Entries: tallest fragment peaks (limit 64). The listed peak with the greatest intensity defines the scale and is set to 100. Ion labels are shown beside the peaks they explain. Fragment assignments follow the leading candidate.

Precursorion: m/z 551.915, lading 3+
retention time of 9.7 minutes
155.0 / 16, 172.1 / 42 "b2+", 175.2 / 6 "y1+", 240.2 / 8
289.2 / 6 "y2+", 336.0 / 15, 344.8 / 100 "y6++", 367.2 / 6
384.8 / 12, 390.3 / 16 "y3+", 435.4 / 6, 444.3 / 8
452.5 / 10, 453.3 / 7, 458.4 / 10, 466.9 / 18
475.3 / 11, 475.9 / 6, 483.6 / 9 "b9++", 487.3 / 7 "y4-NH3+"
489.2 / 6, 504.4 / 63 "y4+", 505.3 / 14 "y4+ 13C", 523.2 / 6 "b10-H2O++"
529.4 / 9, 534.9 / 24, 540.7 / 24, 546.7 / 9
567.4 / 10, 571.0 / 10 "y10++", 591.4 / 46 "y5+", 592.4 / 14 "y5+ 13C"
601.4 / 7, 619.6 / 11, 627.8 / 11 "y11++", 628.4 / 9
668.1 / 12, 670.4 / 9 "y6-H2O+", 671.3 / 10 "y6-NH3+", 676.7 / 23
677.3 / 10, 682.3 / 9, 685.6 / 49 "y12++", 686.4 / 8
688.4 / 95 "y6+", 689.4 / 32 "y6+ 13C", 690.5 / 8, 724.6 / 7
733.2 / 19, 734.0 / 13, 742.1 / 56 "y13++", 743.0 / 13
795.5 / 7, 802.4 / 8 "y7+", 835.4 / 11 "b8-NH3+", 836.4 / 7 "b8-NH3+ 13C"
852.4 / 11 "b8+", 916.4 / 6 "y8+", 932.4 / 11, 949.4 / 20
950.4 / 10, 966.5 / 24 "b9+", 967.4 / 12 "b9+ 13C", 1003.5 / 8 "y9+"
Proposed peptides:
1. GNLDNHSNNPSNTNR, 0.99
Mods: none
Matched intensity: 63%
Bonds covered: 13 of 14
Protein match: Peptidase C45 acyl-coenzyme A:6-aminopenicillanic acid acyl-transferase (Ccel_3232, B8I0W6)
Species: Ruminiclostridium cellulolyticum
Observed mass: 1652.723 Da
Order not shown by the fragments: G1-N2

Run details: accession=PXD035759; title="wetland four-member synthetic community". Experimental condition: organism: Ruminiclostridium cellulolyticum + Desulfovibrio vulgaris + Methanospirillum hungatei + Methanosaeta concilii; strain: H10 + Hildenborough + JF-1 + GP6; material: cells (quad-culture cell pellet); medium: modified VM medium with 10 g/L cellulose. Cleaved with trypsin. The measurements used LTQ Orbitrap Elite as the mass spectrometer and HCD for fragmentation. Low-resolution MS/MS; allow 0.5 m/z on fragment masses.